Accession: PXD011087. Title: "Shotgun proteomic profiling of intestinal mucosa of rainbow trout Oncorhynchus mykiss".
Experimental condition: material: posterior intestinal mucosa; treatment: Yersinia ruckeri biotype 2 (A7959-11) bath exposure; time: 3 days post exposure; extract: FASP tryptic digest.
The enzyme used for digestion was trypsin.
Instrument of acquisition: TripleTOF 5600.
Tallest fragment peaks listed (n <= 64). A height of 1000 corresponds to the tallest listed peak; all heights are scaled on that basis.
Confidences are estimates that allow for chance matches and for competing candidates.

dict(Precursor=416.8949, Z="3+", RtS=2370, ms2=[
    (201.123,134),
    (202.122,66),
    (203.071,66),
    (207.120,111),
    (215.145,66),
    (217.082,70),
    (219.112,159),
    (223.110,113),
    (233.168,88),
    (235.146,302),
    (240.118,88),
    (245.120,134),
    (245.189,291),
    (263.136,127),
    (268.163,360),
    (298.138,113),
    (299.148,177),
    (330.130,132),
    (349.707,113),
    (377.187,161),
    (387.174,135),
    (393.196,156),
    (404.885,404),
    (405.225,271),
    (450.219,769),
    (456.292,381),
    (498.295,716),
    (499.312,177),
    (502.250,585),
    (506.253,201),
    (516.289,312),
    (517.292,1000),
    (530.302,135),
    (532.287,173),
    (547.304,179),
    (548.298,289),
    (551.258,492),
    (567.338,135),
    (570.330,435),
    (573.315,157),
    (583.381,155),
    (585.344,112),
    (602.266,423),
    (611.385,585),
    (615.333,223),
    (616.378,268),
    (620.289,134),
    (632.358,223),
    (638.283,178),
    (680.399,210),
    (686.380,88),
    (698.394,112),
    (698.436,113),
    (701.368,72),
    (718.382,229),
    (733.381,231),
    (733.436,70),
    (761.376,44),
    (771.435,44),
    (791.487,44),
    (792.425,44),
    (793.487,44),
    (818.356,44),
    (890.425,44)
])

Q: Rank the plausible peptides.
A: {"IRVELSTGMSR": 0.98}

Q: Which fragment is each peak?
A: 450.219 -> y_4, 498.295 -> b_4, 611.385 -> b_5, 551.258 -> y_5, 680.399 -> b_6-H2O, 638.283 -> y_6, 393.196 -> y_3, 620.289 -> y_6-H2O, 245.120 -> y_2-NH3, 349.707 -> b_6²⁺

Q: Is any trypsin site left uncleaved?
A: Count: 1. Location: after R2.